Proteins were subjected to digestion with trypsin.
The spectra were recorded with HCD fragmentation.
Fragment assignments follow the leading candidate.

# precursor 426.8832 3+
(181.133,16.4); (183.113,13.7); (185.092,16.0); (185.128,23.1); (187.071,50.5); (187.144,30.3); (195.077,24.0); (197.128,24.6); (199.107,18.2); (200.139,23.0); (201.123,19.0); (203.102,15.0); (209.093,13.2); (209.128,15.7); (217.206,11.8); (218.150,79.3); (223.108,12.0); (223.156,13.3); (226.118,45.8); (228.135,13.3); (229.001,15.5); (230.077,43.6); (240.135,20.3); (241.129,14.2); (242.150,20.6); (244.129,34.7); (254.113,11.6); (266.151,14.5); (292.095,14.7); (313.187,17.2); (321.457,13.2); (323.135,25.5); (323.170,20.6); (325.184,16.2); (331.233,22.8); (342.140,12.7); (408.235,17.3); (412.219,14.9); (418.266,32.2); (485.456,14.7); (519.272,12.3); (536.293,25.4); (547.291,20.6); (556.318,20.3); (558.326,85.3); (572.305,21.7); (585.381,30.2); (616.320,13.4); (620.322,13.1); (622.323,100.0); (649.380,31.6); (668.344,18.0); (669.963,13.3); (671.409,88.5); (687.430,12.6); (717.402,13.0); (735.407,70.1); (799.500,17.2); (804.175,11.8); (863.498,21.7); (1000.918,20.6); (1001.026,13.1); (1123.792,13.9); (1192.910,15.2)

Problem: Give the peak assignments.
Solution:
* 218.150 = y2
* 331.233 = y3
* 418.266 = y4
* 622.323 = y6
* 735.407 = y7
* 863.498 = y8
* 187.071 = b2
* 200.139 = y2-H2O
* 201.123 = y2-NH3
* 547.291 = y5-H2O
* 558.326 = y6-CH4SO
* 671.409 = y7-CH4SO
* 717.402 = y7-H2O
* 799.500 = y8-CH4SO
* 292.095 = GM(ox)S internal

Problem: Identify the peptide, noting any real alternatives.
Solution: {"ADNDKLGM(ox)SLAK": 0.99}

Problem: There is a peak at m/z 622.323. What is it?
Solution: The peak at m/z 622.323 comes from y6, that is, the last 6 residues (GMSLAK), charge 1+.

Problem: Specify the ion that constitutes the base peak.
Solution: m/z 622.323 is identified as y6, representing the last 6 residues (GMSLAK), charge 1+.

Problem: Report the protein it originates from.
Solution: Elongation factor G (fusA-1, Q8KAG9), residues 426 to 437.